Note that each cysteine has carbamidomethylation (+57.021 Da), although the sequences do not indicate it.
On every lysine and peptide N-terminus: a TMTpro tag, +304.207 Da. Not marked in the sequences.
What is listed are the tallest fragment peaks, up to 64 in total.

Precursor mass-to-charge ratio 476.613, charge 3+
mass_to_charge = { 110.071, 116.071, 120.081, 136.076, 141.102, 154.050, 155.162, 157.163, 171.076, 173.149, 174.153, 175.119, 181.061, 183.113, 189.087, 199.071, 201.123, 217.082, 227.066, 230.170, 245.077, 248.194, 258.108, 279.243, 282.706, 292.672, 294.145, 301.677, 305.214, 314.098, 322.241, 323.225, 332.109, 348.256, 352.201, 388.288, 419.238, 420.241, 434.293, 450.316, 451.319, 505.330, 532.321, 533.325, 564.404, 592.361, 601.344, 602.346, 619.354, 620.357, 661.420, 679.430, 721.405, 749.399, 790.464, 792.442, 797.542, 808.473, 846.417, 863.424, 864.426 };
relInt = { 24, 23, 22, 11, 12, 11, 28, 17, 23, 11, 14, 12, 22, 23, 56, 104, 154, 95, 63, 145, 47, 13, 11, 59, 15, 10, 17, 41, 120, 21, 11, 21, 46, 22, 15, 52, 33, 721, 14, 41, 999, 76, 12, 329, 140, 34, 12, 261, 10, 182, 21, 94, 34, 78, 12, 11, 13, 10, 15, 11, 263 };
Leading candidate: DISEDLK (prob. 70%); else DISEDIK (prob. 25%)
I/L variants: identical fragment masses.
Observed mass: 1426.817 Da
Peak labels (first sequence): 183.113 is internal-IS-H2O, 189.087 is internal-SE-CO, 199.071 is internal-SE-H2O, 201.123 is internal-IS, 217.082 is internal-SE, 227.066 is internal-ED-H2O, 245.077 is internal-ED, 282.706 is y_2++, 305.214 is tag ion, 314.098 is internal-SED-H2O, 332.109 is internal-SED, 420.241 is b_1, 434.293 is y_1-NH3, 451.319 is y_1, 505.330 is a_2, 533.325 is b_2, 564.404 is y_2, 592.361 is a_3, 602.346 is b_3-H2O, 620.357 is b_3, 661.420 is y_3-H2O, 679.430 is y_3, 721.405 is a_4, 749.399 is b_4, 790.464 is y_4-H2O, 808.473 is y_4, 846.417 is b_5-H2O, 864.426 is b_5

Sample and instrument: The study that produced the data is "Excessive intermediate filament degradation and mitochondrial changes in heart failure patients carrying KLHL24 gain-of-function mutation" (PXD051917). The sample under study is from Homo sapiens. Digestion protease: trypsin. The instrument was Orbitrap Exploris 480, and the fragmentation method was HCD.